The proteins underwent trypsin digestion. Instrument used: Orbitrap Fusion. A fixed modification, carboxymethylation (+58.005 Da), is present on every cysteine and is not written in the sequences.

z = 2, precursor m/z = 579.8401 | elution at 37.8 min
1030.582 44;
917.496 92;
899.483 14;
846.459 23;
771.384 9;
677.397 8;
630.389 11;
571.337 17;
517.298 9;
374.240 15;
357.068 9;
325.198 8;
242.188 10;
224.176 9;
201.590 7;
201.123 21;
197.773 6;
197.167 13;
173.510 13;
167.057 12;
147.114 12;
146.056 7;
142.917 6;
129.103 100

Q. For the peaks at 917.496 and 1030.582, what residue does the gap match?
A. Observed difference: 113.086. Matching residue: leucine or isoleucine (L/I). Residue mass: 113.084.

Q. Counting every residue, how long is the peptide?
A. The peptide is 10 residues long.

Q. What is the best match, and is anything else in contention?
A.
#1 KLASELE(me)NLK: 85%
#2 other: 15%

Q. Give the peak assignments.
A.
mz,ion
129.103,y1-H2O+
147.114,y1+
224.176,b2-H2O+
242.188,b2+
374.240,y3+
517.298,y4+
571.337,precursor-NH3++
630.389,y5+
846.459,y7+
899.483,b8+
917.496,y8+
1030.582,y9+